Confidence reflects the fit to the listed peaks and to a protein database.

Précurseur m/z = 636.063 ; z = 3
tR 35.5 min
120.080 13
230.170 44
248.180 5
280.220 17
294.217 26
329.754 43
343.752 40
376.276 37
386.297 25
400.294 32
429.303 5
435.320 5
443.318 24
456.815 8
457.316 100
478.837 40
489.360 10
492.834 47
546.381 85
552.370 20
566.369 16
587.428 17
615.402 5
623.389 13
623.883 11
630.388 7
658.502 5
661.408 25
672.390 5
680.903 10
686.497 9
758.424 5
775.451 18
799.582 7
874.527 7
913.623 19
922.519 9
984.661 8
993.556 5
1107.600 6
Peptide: [+229.1629]-K[+229.1629]VINAFNDGLK[+229.1629], 0.99
Mods: a TMT 6/10/11-plex tag on the N-terminus, a TMT 6/10/11-plex tag on K1 and a TMT 6/10/11-plex tag on K11 | Elemental formula: C79[13C]12H151N18[15N]3O22 | Monoisotopic mass: 1905.1656 Da | Explained intensity: 74% | Backbone bonds with an ion: 10 of 10
Fragment matches: 376.276 [y1], 489.360 [y2], 546.381 [y3], 661.408 [y4], 775.451 [y5], 922.519 [y6], 993.556 [y7], 1107.600 [y8], 587.428 [b1], 294.217 [b1²⁺], 686.497 [b2], 343.752 [b2²⁺], 799.582 [b3], 400.294 [b3²⁺], 913.623 [b4], 457.316 [b4²⁺], 984.661 [b5], 492.834 [b5²⁺], 566.369 [b6²⁺], 623.389 [b7²⁺], 680.903 [b8²⁺], 758.424 [y5-NH3], 672.390 [b8-NH3²⁺], 658.502 [a2], 630.388 [precursor-NH3³⁺], 120.080 [immonium F], 230.170 [intact tag]

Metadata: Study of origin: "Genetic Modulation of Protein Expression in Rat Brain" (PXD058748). Species sampled: Rattus norvegicus. Sample conditions: material: whole brain. Protease used: trypsin. MS/MS on Orbitrap Fusion, fragmentation by HCD.